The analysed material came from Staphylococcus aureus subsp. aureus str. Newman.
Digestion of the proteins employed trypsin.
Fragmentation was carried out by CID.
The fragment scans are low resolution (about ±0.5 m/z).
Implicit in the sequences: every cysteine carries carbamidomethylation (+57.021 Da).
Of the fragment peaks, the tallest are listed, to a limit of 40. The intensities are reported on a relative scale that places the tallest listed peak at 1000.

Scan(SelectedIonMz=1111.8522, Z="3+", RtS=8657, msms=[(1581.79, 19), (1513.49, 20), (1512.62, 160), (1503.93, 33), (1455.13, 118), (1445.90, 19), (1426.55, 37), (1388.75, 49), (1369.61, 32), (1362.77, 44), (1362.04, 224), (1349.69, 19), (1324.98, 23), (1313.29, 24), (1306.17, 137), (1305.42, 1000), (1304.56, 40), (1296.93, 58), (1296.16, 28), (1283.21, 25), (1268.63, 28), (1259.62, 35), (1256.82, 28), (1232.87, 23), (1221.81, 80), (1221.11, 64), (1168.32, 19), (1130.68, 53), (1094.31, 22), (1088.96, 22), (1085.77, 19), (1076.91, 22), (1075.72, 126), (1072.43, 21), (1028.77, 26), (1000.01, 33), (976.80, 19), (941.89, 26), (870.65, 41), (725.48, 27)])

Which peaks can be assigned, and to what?
870.65: y8, 1130.68: y10 +ME, 1388.75: y12 +EE, 1075.72: y19^2, 1256.82: y22^2 +AYQ, 1305.42: y23^2 +P, 1362.04: y24^2 +L, 1426.55: y25^2 +E, 1455.13: y26^2 +G, 1512.62: y27^2 +D, 725.48: b6, 1232.87: b21^2

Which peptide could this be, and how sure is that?
YFDGELPAYQGPLHELDEEMEAMALETVK[+8.0142] (0.99)

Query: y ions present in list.
y8, y10, y12, y19, y22, y23, y24, y25, y26 and y27.

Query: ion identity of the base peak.
m/z 1305.42 represents y23^2, namely the last 23 residues (PAYQGPLHELDEEMEAMALETVK), charge 2+.